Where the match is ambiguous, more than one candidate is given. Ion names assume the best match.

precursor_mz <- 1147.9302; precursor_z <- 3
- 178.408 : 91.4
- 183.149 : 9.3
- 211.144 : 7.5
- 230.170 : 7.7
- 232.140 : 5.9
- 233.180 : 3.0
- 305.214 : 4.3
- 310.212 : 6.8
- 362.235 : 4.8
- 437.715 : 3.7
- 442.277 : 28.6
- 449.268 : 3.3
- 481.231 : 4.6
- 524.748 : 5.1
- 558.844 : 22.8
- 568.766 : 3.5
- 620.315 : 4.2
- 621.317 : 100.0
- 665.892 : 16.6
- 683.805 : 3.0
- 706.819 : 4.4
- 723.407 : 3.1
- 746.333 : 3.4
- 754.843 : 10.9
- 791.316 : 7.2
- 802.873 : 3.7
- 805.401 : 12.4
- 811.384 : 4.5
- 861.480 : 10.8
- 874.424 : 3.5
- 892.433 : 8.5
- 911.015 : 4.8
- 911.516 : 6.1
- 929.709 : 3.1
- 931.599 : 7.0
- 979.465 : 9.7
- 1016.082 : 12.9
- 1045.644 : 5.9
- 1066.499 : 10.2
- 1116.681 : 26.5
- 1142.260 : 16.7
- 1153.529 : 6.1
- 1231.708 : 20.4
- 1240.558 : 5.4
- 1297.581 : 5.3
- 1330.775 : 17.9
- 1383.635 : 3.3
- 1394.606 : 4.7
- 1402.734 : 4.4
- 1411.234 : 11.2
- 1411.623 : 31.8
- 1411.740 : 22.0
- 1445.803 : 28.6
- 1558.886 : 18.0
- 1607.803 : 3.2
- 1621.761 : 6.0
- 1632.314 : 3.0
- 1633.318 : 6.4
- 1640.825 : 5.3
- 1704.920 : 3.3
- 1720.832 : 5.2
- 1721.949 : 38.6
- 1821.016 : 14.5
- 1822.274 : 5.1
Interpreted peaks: 232.14: y2, 442.28: y4, 931.60: y6, 1045.64: y7, 1116.68: y8, 558.84: y8^2, 1231.71: y9, 1330.78: y10, 665.89: y10^2, 1445.80: y11, 723.41: y11^2, 1558.89: y12, 1721.95: y13, 861.48: y13^2, 1821.02: y14, 911.02: y14^2, 1016.08: y16^2, 1411.23: y25^2, 362.24: b1, 449.27: b2, 621.32: b4, 805.40: b6, 892.43: b7, 979.47: b8, 1066.50: b9, 1153.53: b10, 1240.56: b11, 1297.58: b12, 1411.62: b13, 1621.76: b15, 1720.83: b16, 1704.92: y13-17, 1402.73: y25-17^2, 874.42: b7-18, 1394.61: b13-17, 1383.64: a13, 1142.26: precursor-17^3, 183.15: int(PL-28), 211.14: int(PL), 310.21: int(PLV), 305.21: tag ion, 911.52: y14^2 iso1, 1411.74: y25^2 iso1
First choice: (tmtpro)-GSGDPSSSSSSGNPLVYLDVDANGK(tmtpro)PLGR
Confidence: almost certain
Modifications: a TMTpro tag on the N-terminus and a TMTpro tag on K25
Elemental formula: C134[13C]14H239N37[15N]4O52
Protein's organism: Homo sapiens
Observed mass: 3440.769 Da
Order not shown by the fragments: G3-D4, P5-S6, P14-L15, G24-K25, P26-L27, G28-R29

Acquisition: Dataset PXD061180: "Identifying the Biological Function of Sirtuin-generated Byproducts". This sample is of Homo sapiens origin. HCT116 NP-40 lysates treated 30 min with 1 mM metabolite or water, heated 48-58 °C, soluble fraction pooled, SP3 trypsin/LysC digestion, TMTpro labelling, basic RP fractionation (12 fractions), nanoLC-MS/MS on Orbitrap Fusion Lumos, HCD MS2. Sample details: strain: HCT116; material: cell lysate; extract: soluble fraction after 48-58 °C heat gradient; multiplexed treatments: water control, O-acetyl-ADP-ribose, ADP-ribose, nicotinamide, NAD, AMP (1 mM each). The proteins had been digested by trypsin. Fragmentation by HCD; spectra measured on Orbitrap Fusion Lumos.